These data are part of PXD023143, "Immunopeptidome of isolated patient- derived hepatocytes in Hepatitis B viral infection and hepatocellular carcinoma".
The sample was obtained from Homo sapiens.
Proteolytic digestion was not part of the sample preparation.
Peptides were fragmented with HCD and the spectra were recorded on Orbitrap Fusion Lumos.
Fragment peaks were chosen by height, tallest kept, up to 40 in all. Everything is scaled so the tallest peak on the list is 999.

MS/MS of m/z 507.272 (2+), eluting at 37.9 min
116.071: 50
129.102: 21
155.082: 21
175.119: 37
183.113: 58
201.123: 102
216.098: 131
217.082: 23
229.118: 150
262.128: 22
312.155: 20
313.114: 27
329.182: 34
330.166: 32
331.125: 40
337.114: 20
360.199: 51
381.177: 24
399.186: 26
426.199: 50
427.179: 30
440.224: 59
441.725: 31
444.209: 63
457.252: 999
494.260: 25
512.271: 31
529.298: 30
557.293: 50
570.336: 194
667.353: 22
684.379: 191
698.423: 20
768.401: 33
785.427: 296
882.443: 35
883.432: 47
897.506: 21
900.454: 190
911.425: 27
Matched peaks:
mz,ion
175.119,y1 +R
360.199,y3 +AN
457.252,y4 +P
570.336,y5 +L
684.379,y6 +N
785.427,y7 +T
900.454,y8 +D
229.118,b2 +LD
330.166,b3 +T
444.209,b4 +N
557.293,b5 +L
440.224,y4-NH3
667.353,y6-NH3
768.401,y7-NH3
882.443,y8-H2O
883.432,y8-NH3
441.725,y8-H2O^2+
312.155,b3-H2O
426.199,b4-H2O
427.179,b4-NH3
201.123,a2
529.298,a5
216.098,TN internal
217.082,DT internal
313.114,DTN-H2O internal
329.182,TNL internal
331.125,DTN internal
Likeliest peptide: LDTNLPANR - 0.99
Mods: none
Elemental formula: C42H72N14O15
Calculated monoisotopic mass: 1012.5302 Da
Bond coverage: 7 of 8
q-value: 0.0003
Observed mass: 1012.529 Da